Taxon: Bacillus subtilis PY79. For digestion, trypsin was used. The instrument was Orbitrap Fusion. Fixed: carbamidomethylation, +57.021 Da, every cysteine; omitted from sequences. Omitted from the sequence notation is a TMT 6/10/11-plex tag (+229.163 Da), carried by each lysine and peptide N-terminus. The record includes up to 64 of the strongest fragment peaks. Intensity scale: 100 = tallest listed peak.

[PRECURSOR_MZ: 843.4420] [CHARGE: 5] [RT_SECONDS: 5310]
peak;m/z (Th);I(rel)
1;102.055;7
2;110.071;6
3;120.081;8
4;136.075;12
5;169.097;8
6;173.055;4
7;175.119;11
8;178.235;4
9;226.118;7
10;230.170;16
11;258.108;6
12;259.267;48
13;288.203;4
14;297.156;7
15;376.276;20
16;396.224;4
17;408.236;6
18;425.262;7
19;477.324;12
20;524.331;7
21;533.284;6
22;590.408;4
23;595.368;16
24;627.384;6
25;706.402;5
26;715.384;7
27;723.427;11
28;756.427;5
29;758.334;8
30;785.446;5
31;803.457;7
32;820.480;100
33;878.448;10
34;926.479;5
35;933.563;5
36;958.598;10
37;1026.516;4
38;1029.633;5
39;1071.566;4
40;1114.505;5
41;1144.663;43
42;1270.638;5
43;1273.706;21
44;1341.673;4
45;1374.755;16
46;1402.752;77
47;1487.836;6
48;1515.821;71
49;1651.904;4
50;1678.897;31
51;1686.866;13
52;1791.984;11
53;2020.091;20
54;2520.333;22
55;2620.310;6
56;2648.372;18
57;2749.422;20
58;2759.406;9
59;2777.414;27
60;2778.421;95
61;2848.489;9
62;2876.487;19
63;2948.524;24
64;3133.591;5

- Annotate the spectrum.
  Imm-E 102.055 | Imm-H 110.071 | Imm-Y 136.075 | y1 175.119 | internal PQ 226.118 | intact tag 230.170 | internal AEG 258.108 | y2 288.203 | internal PQA 297.156 | internal PQAV 396.224 | y3-NH3 408.236 | y3 425.262 | y4 524.331 | internal PQAVH 533.284 | y5 595.368 | y6-NH3 706.402 | y6 723.427 | y7-NH3 803.457 | y7 820.480 | b19^3 926.479 | y8 933.563 | b4 958.598 | b5 1029.633 | b6 1144.663 | b7 1273.706 | a8 1374.755 | b8 1402.752 | a9 1487.836 | b9 1515.821 | b10 1678.897 | b11 1791.984 | b13 2020.091 | b18 2648.372 | a19 2749.422 | b19-H2O 2759.406 | b19 2777.414 | a20 2848.489 | b20 2876.487 | b23 3133.591

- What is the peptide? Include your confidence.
  EKIEADEELYLIDVREDEEVAEGM(ox)IPQAVHIR, 99%

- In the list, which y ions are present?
  y1, y2, y3, y4, y5, y6, y7 and y8.

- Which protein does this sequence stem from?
  Putative sulfurtransferase YtwF (ytwF, O32072), residues 13 to 44.